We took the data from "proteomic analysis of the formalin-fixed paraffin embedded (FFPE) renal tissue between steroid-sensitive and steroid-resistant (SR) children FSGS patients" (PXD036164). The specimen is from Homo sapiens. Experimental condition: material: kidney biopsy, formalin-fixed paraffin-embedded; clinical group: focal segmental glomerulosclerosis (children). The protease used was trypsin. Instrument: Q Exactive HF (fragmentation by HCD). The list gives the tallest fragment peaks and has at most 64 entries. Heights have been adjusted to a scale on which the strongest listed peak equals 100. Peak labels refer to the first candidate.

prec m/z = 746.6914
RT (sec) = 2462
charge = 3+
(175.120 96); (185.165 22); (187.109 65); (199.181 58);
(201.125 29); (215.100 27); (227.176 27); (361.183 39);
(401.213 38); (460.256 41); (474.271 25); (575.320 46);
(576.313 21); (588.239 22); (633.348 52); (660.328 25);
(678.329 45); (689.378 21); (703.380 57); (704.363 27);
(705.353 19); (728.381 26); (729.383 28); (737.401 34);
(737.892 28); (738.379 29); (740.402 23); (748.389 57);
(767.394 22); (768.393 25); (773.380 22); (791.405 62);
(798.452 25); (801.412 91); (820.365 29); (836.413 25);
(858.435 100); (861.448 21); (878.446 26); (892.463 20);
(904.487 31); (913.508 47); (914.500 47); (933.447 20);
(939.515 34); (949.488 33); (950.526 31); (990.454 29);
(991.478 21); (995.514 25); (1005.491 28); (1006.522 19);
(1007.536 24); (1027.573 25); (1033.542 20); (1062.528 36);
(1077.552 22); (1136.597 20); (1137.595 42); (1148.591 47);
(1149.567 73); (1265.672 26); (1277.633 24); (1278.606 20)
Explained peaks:
175.120  y1+
474.271  y4+
575.320  y5+
704.363  y6+
801.412  y7+
401.213  y7++
858.435  y8+
1005.491  y9+
1062.528  y10+
1149.567  y11+
767.394  y15++
Peptide: SGADLNM[Oxidation]DIGVSGFGPETAIDR 90%
Modified residues: oxidation on M7 | Intensity explained: 26% | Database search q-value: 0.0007 | Protein: Low-density lipoprotein receptor-related protein 2 (LRP2, P98164) | Taxon: Homo sapiens | Observed mass: 2237.052 Da | Order taken from the database: S1-M7, D8-V11, A19-D21